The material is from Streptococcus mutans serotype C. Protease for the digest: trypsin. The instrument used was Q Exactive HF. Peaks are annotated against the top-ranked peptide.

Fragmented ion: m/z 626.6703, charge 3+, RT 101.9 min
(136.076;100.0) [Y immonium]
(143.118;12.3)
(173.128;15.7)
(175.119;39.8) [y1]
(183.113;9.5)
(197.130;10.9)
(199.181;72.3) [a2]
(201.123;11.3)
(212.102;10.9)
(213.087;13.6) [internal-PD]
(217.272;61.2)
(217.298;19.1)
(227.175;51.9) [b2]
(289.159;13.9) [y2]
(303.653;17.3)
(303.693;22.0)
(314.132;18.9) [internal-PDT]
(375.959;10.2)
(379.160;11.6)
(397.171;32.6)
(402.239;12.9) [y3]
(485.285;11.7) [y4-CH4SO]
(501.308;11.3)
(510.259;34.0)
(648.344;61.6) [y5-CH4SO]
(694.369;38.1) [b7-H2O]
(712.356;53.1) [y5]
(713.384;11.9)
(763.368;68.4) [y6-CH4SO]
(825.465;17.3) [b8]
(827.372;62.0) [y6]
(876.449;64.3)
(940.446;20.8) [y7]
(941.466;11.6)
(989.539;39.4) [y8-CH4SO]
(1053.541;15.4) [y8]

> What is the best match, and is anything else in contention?
IIAPDTTILIDYM[+15.9949]LNR
ID confidence: high, 99%
Runners-up: -

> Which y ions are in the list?
y1, y2, y3, y5, y6, y7 and y8.

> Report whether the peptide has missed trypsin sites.
No, none.